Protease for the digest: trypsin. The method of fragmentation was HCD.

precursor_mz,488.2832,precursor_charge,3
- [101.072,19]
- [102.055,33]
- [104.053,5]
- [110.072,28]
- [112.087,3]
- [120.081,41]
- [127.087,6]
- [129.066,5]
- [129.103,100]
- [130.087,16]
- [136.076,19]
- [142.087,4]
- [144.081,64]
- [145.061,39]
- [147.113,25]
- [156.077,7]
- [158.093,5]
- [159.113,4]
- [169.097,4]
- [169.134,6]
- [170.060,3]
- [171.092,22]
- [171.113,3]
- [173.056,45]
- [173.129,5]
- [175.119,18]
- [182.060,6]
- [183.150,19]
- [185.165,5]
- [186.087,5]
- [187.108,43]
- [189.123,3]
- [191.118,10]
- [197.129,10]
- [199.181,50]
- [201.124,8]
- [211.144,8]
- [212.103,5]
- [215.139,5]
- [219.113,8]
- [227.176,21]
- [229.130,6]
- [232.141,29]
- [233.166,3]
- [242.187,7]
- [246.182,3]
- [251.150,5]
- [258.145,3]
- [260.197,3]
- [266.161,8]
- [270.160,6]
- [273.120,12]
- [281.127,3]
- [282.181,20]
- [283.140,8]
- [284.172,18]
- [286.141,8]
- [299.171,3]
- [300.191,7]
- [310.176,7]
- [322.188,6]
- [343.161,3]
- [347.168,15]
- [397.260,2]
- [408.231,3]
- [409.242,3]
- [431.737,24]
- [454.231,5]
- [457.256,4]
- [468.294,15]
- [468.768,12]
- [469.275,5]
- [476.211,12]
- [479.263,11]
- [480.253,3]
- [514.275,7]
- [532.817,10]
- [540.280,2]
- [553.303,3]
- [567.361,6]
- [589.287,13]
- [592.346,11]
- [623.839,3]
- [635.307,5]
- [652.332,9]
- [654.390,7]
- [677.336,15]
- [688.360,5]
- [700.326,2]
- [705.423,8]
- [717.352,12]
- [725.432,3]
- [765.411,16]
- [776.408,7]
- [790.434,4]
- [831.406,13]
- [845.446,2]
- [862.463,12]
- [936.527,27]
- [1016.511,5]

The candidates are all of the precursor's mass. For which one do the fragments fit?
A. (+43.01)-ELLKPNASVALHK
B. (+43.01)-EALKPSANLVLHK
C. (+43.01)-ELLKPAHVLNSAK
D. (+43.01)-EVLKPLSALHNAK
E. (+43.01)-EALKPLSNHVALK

A; (+43.01)-ELLKPNASVALHK. Matched b and y fragment ions: 12 for A, 4 for B, 6 for C, 2 for D and 4 for E.

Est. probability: 0.99
Peaks accounted for: y1 147.113 | y2 284.172 | y3 397.260 | y4 468.294 | y5 567.361 | y6 654.390 | y7 725.432 | y9 936.527 | y9 2+ 468.768 | y10 2+ 532.817 | b1 173.056 | b2 286.141 | y1-H2O 129.103 | y1-NH3 130.087 | y2-H2O 266.161 | a1 145.061 | a2 258.145 | NAS internal 273.120 | PNA internal 283.140 | ALH internal 322.188 | PNASVA internal 540.280 | E immonium 102.055 | H immonium 110.072